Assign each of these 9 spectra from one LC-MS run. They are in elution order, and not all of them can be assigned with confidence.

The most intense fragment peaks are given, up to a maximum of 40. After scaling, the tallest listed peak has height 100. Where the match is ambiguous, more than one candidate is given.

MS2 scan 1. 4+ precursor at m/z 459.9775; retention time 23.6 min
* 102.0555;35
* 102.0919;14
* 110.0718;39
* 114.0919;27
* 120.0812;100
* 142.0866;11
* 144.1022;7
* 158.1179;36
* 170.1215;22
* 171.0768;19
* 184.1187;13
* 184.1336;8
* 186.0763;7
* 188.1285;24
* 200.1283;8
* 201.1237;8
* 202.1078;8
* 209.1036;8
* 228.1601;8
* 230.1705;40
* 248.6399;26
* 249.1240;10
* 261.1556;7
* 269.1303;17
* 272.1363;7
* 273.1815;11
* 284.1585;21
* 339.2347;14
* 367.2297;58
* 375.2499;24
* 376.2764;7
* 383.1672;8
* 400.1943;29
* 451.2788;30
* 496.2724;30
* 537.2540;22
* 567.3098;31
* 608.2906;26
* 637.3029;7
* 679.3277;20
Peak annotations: 272.1363 = y2 | 400.1943 = y3 | 537.2540 = y4 | 269.1303 = y4++ | 608.2906 = y5 | 679.3277 = y6 | 367.2297 = b1 | 184.1187 = b1++ | 496.2724 = b2 | 248.6399 = b2++ | 567.3098 = b3 | 284.1585 = b3++ | 383.1672 = y3-NH3 | 339.2347 = a1 | 209.1036 = internal AH | 102.0555 = immonium E | 110.0718 = immonium H | 120.0812 = immonium F | 230.1705 = intact tag
Peptide candidates:
  (tmt)-HEAFESDLAAHQD(-h2o)R (good)
Mods: a TMT 6/10/11-plex tag on the N-terminus and dehydration on D13
Chemical formula: C76[13C]4H118N23[15N]O26
Error: +3.0 ppm
Matched intensity: 64%
Neutral mass: 1835.881 Da
Residues the ladder does not order: F4-L8, D13-R14

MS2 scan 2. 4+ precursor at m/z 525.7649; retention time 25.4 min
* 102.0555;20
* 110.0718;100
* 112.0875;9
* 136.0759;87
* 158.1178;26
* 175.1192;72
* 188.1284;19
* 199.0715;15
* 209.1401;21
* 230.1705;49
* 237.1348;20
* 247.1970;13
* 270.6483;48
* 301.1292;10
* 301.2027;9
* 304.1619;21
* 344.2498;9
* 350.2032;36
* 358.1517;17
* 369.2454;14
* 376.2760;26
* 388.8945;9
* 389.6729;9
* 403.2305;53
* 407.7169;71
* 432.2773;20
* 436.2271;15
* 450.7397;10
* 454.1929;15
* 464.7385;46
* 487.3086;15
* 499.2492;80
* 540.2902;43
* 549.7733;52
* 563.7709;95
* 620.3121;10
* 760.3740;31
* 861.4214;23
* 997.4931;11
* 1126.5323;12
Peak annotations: 175.1192 = y1 | 304.1619 = y2 | 403.2305 = y3 | 540.2902 = y4 | 270.6483 = y4++ | 760.3740 = y6 | 861.4214 = y7 | 350.2032 = b4++ | 407.7169 = b5++ | 436.2271 = b6++ | 464.7385 = b7++ | 997.4931 = b8 | 499.2492 = b8++ | 1126.5323 = b9 | 563.7709 = b9++ | 620.3121 = b10++ | 199.0715 = internal S(-h2o)E | 209.1401 = internal HV-CO | 237.1348 = internal HV | 301.1292 = internal YH | 358.1517 = internal GYH | 102.0555 = immonium E | 110.0718 = immonium H | 112.0875 = immonium R-NH3 | 136.0759 = immonium Y | 230.1705 = intact tag
Peptide candidates:
  (tmt)-RPTDDGGS(-h2o)EITGYHVER (good)
Mods: a TMT 6/10/11-plex tag on the N-terminus and dehydration on S8
Chemical formula: C86[13C]4H139N26[15N]O31
Error: +3.3 ppm
Matched intensity: 80%
Neutral mass: 2099.030 Da
Residues the ladder does not order: R1-D4, G12-Y13

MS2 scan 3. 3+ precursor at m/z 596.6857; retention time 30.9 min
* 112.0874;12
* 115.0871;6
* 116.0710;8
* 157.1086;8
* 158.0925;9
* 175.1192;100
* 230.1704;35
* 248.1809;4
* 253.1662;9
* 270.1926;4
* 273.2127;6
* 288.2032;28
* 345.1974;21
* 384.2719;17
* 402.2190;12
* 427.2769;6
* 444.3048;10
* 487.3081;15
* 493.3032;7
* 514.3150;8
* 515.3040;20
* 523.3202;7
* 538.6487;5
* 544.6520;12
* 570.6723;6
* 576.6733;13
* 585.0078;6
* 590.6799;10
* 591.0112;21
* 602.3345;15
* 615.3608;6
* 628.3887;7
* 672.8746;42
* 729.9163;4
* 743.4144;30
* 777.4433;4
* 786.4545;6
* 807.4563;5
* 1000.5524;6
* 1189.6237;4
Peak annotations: 175.1192 = y1 | 444.3048 = b2 | 672.8746 = b11++ | 807.4563 = b13++ | 157.1086 = y1-H2O | 158.0925 = y1-NH3 | 427.2769 = y3-NH3 | 514.3150 = y4-NH3 | 590.6799 = precursor-H2O+++ | 591.0112 = precursor-NH3+++ | 112.0874 = immonium R-NH3 | 230.1704 = intact tag
Peptide candidates:
  (tmt)-LTSVPRIACSSLRR (speculative)
Neutral mass: 1787.035 Da

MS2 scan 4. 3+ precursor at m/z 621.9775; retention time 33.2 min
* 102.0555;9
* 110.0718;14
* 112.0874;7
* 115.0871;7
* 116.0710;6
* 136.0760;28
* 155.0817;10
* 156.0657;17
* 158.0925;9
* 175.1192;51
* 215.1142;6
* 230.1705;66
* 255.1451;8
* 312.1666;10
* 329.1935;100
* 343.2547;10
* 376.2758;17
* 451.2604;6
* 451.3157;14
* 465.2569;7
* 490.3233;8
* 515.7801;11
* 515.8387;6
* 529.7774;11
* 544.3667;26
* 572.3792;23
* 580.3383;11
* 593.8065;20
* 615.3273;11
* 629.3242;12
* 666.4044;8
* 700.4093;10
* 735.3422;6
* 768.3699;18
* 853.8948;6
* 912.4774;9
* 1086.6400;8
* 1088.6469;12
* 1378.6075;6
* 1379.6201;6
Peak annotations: 175.1192 = y1 | 329.1935 = y3 | 735.3422 = y7 | 343.2547 = b1 | 490.3233 = b2 | 465.2569 = b6++ | 529.7774 = b7++ | 593.8065 = b9++ | 629.3242 = b10++ | 768.3699 = b12++ | 158.0925 = y1-NH3 | 255.1451 = y2-NH3 | 312.1666 = y3-NH3 | 912.4774 = b6-NH3 | 155.0817 = internal GP | 102.0555 = immonium E | 112.0874 = immonium R-NH3 | 136.0760 = immonium Y | 230.1705 = intact tag
Peptide candidates:
  (tmt)-IFRD(-h2o)GEEAGAYDGPR (fair)
  (tmt)-IFRDGE(-h2o)EAGAYDGPR (speculative)
Neutral mass: 1862.911 Da

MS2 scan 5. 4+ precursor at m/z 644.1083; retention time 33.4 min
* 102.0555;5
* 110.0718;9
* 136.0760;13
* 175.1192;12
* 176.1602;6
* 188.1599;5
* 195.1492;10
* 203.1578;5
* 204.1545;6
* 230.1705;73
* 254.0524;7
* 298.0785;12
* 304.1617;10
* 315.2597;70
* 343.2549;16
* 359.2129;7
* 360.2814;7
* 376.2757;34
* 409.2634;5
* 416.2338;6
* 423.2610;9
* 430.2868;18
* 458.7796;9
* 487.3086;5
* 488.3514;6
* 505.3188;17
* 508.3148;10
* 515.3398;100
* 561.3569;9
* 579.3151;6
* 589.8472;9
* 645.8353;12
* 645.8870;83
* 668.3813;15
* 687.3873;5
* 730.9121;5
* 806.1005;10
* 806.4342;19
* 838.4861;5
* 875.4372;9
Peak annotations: 376.2757 = y1 | 505.3188 = y2 | 668.3813 = y3 | 838.4861 = y5 | 359.2129 = b1 | 423.2610 = b3++ | 458.7796 = b4++ | 508.3148 = b5++ | 589.8472 = b6++ | 579.3151 = b10+++ | 487.3086 = y2-H2O | 730.9121 = b8-NH3++ | 102.0555 = immonium E | 136.0760 = immonium Y | 230.1705 = intact tag
Peptide candidates:
  (tmt)-EK(tmt)EAVYE(me)REEAVYEK(tmt) (speculative)
  (tmt)-EK(tmt)EAVYERE(me)EAVYEK(tmt) (speculative)
  (tmt)-EK(tmt)EAVYEREE(me)AVYEK(tmt) (speculative)
Neutral mass: 2572.404 Da

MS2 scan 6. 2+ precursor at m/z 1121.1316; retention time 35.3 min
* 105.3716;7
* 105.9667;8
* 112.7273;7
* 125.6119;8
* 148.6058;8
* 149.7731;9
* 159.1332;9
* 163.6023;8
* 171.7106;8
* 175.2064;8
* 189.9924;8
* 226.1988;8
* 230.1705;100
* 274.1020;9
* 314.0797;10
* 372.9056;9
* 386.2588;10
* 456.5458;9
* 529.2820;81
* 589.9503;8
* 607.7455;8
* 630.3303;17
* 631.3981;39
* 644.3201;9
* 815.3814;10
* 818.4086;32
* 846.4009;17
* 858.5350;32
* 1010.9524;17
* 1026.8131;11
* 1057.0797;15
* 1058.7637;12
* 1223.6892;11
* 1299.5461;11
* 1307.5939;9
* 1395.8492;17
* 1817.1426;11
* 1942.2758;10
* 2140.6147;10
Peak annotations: 631.3981 = y4 | 858.5350 = y6 | 1395.8492 = y11 | 529.2820 = b3 | 630.3303 = b4 | 846.4009 = b6 | 386.2588 = a2 | 818.4086 = a6 | 230.1705 = intact tag
Peptide candidates:
  (tmt)-PSDTSEPVLVEARPGTK(tmt) (good)
Mods: a TMT 6/10/11-plex tag on the N-terminus and a TMT 6/10/11-plex tag on K17
Chemical formula: C92[13C]8H167N23[15N]2O32
Error: +3.1 ppm
Matched intensity: 55%
Neutral mass: 2240.249 Da
Residues the ladder does not order: P1-D3, S5-E6, P7-E11, A12-R13, P14-K17

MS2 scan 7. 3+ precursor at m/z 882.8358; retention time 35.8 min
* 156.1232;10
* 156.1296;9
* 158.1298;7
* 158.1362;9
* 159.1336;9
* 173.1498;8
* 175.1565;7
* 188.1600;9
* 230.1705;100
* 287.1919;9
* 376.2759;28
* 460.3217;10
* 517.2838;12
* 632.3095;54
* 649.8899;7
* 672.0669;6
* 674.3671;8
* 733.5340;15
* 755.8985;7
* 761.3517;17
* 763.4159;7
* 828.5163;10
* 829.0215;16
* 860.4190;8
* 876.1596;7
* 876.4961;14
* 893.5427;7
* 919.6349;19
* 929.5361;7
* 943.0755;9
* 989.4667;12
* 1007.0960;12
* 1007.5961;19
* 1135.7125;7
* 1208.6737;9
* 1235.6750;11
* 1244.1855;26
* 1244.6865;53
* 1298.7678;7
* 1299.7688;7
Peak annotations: 376.2759 = y1 | 733.5340 = y2 | 919.6349 = y4 | 460.3217 = y4++ | 876.4961 = precursor-H2O+++ | 230.1705 = intact tag
Peptide candidates:
  (tmt)-EM(ox)ANAAQPSLLPEESVK(tmt)K(tmt) via the M+1 peak (tentative)
Neutral mass: 2645.486 Da (M+1 peak)

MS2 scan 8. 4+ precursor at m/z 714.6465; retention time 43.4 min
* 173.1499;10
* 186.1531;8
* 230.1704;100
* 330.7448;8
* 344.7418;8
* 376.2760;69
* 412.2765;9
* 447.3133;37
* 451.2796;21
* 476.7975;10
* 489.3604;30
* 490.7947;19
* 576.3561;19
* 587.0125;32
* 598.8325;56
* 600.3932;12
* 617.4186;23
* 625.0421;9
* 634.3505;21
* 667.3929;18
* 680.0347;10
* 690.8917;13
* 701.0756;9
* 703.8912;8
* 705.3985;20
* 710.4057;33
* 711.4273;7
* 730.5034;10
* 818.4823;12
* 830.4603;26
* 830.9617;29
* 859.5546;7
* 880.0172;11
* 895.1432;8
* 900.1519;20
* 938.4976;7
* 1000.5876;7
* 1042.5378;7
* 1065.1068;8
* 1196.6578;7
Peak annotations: 376.2760 = y1 | 447.3133 = y2 | 576.3561 = y3 | 705.3985 = y4 | 818.4823 = y5 | 830.4603 = y12++ | 938.4976 = y14++ | 344.7418 = b2++ | 490.7947 = b4++ | 1196.6578 = b6 | 598.8325 = b6++ | 634.3505 = b7++ | 690.8917 = b8++ | 680.0347 = b13+++ | 230.1704 = intact tag | 830.9617 = y12++ isotope
Peptide candidates:
  (tmt)-TK(tmt)YETDAIQRTE(me)ELEEAK(tmt) (tentative)
  (tmt)-TK(tmt)YETDAIQRTEE(me)LEEAK(tmt) (tentative)
  (tmt)-TK(tmt)YETDAIQR(me)TEELEEAK(tmt) (speculative)
Neutral mass: 2854.557 Da

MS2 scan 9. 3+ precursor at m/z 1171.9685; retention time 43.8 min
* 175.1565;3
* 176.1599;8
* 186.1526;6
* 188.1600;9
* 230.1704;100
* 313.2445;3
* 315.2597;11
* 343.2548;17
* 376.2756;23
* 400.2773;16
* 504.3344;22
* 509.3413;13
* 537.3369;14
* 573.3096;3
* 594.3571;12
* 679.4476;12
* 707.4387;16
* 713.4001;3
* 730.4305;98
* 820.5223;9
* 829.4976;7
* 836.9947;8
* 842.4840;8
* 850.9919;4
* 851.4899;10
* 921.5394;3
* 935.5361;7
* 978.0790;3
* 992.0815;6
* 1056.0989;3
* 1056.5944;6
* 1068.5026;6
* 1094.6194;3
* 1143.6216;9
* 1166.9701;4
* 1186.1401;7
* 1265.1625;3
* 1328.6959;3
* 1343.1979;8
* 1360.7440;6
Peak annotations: 376.2756 = y1 | 504.3344 = y2 | 730.4305 = y4 | 829.4976 = y5 | 1143.6216 = y8 | 343.2548 = b1 | 400.2773 = b2 | 537.3369 = b3 | 594.3571 = b4 | 707.4387 = b5 | 820.5223 = b6 | 850.9919 = b12++ | 1056.0989 = b16++ | 713.4001 = y4-NH3 | 842.4840 = b12-NH3++ | 315.2597 = a1 | 509.3413 = a3 | 679.4476 = a5 | 230.1704 = intact tag | 851.4899 = b12++ isotope | 1056.5944 = b16++ isotope
Peptide candidates:
  (tmt)-LGHGLLSGEYSK(tmt)PALESGDGEQVPEQK(tmt) via the M+1 peak (firm)
Mods: a TMT 6/10/11-plex tag on the N-terminus, a TMT 6/10/11-plex tag on K12 and a TMT 6/10/11-plex tag on K27
Chemical formula: C146[13C]12H253N36[15N]3O50
Matched intensity: 81%
Neutral mass: 3512.884 Da (M+1 peak)
Residues the ladder does not order: S7-K12, P13-E16, S17-D19, G20-Q22, P24-E25

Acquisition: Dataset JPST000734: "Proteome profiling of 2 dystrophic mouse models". The origin of the sample is Mus musculus. Sample conditions: strain: C57BL/6 background; material: tibialis anterior muscle; health: mixed: healthy and Duchenne muscular dystrophy models; time: 16 weeks of age; multiplexed genotypes: wild type, mdx, mdx52 (3 mice each); fraction: IEF fraction 60. Digest: trypsin. Fragmentation was carried out by HCD, with Q Exactive as the instrument.